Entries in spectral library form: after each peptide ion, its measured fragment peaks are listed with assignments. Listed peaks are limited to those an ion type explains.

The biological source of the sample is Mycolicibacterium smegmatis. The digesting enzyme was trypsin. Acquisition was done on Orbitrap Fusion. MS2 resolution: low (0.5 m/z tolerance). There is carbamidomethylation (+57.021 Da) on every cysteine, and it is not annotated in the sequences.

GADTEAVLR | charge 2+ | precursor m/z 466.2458
129.1 45 b2+
158.1 21 y1-NH3+
175.2 100 y1+
244.1 18 b3+
271.2 17 y2-NH3+
288.2 25 y2+
327.2 14 b4-H2O+
387.2 24 y3+
458.3 77 y4+
587.4 52 y5+
588.4 14 y5+ M+1
688.4 37 y6+
803.4 43 y7+
Est. probability: 99%